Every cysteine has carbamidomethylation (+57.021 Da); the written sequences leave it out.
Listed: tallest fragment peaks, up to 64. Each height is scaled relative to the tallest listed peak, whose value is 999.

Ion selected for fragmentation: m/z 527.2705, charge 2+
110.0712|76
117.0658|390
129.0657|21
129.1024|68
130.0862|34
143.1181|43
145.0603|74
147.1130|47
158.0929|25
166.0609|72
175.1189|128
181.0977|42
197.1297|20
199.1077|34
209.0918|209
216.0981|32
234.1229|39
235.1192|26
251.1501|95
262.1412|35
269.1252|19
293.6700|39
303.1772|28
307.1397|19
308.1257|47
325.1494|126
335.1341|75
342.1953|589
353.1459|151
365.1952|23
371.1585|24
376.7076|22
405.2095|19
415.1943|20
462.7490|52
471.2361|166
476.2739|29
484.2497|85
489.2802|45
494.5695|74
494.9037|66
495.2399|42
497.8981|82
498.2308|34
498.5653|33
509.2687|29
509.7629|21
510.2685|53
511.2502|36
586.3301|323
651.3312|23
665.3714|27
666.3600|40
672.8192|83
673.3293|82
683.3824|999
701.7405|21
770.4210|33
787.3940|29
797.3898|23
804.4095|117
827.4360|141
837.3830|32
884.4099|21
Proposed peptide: EPGSPPSVQR [high]
Mods: none; Elemental formula: C44H72N14O16; Monoisotopic mass: 1052.5251 Da; Precursor error: +1.3 ppm; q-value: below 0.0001; Taxon: Homo sapiens; Observed mass: 1052.526 Da; Stretches of unproven order: S7-V8
Annotated peaks:
117.0658,internal GS-CO
145.0603,internal GS
158.0929,y1-NH3
175.1189,y1
199.1077,a2
209.0918,b2-H2O
293.6700,y5²⁺
303.1772,y2
342.1953,y6²⁺
353.1459,b4-H2O
371.1585,b4
376.7076,y7-H2O²⁺
462.7490,y9²⁺
489.2802,y4
509.2687,internal PPSVQ
586.3301,y5
665.3714,y6-H2O
666.3600,y6-NH3
683.3824,y6
770.4210,y7
827.4360,y8

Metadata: organism=Homo sapiens. Experimental condition: material: cell lysate affinity pull-down. The digestion used trypsin. Run on Q Exactive Plus, fragmented with HCD.